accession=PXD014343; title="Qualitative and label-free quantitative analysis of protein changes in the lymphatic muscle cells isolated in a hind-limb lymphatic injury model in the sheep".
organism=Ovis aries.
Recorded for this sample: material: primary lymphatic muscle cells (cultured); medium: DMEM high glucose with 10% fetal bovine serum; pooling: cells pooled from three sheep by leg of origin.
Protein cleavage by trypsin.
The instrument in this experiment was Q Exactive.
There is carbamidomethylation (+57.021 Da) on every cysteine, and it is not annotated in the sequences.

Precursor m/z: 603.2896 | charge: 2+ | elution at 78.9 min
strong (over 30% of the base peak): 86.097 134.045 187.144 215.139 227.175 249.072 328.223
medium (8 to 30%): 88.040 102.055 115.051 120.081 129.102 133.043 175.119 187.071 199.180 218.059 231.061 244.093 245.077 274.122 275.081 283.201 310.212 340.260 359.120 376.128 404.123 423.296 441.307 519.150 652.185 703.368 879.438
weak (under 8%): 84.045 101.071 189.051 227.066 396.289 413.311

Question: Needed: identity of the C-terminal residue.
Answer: Aspartate [D].

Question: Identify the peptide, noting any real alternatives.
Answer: TLLLLCGGEDD
Posterior probability: 99%

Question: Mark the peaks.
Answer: 134.05 is y1+; 249.07 is y2+; 652.19 is y6+; 215.14 is b2+; 328.22 is b3+; 441.31 is b4+; 231.06 is y2-H2O+; 310.21 is b3-H2O+; 423.30 is b4-H2O+; 187.14 is a2+; 413.31 is a4+; 115.05 is internal GG; 187.07 is internal GE; 199.18 is internal LL-CO; 218.06 is internal CG; 227.07 is internal ED-H2O; 227.18 is internal LL; 244.09 is internal GGE; 245.08 is internal ED; 274.12 is internal LC; 275.08 is internal CGG; 340.26 is internal LLL; 359.12 is internal GGED; 404.12 is internal CGGE; 84.05 is immonium E-H2O; 86.10 is immonium L/I; 88.04 is immonium D; 102.06 is immonium E; 133.04 is immonium C(cam)